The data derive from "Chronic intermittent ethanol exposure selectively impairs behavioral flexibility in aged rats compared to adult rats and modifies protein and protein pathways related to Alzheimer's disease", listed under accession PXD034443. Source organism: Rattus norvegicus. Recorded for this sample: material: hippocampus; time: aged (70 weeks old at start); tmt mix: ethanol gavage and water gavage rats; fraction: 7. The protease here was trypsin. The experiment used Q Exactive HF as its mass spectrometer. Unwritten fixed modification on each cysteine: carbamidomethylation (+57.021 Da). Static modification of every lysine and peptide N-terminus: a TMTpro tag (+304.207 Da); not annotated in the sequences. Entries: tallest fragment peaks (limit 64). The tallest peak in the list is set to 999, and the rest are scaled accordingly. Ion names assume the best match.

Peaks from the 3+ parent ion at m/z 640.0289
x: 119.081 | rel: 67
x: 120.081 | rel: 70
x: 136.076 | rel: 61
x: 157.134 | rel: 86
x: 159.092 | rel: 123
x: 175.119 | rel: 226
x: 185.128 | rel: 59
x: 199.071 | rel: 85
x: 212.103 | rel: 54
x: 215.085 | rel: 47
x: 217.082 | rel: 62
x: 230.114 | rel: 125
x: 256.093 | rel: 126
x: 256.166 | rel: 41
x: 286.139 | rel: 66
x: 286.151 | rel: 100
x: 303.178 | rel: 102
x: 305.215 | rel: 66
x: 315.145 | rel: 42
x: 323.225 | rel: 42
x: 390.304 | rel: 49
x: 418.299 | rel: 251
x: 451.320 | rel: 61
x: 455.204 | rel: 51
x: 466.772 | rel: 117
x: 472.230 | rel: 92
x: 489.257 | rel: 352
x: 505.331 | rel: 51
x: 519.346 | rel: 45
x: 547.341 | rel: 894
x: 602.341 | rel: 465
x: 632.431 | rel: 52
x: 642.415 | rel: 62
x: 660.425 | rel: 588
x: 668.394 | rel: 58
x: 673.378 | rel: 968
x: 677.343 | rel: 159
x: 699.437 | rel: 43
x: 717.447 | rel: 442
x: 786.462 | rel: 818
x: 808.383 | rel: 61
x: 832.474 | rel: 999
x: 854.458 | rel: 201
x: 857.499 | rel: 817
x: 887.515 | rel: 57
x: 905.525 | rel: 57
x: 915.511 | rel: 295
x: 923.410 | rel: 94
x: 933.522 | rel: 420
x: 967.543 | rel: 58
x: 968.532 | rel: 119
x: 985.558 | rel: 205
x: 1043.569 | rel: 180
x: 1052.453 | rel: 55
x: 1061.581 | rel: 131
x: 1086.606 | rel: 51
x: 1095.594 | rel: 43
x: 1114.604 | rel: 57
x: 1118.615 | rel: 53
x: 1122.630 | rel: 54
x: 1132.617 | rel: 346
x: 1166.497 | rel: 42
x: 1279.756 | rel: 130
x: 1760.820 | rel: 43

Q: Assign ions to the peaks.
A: 175.119 (y1) | 303.178 (y2) | 489.257 (y3) | 602.341 (y4) | 673.378 (y5) | 786.462 (y6) | 857.499 (y7) | 985.558 (y8) | 1086.606 (y9) | 418.299 (b1) | 547.341 (b2) | 660.425 (b3) | 717.447 (b4) | 832.474 (b5) | 933.522 (b6) | 1061.581 (b7) | 1132.617 (b8) | 286.151 (y2-17) | 472.230 (y3-17) | 968.532 (y8-17) | 642.415 (b3-18) | 699.437 (b4-18) | 915.511 (b6-18) | 1043.569 (b7-18) | 1114.604 (b8-18) | 390.304 (a1) | 519.346 (a2) | 632.431 (a3) | 905.525 (a6) | 157.134 (internal AL-28) | 185.128 (internal AL) | 199.071 (internal DT-18) | 212.103 (internal TQ-18) | 217.082 (internal DT) | 230.114 (internal TQ) | 256.166 (internal ALA) | 286.139 (internal LGD) | 315.145 (internal WQ) | 159.092 (W immonium) | 305.215 (intact tag)

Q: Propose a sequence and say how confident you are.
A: LELGDTQALALWQR
Confidence: firm
Runners-up: none in contention

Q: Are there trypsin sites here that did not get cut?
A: No site was missed.

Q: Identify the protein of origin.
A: Probable arginine--tRNA ligase, mitochondrial (Rars2, B0BNA3), residues 230 to 243.

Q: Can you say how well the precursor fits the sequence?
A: The error is +0.2 ppm relative to the theoretical m/z of 640.0288.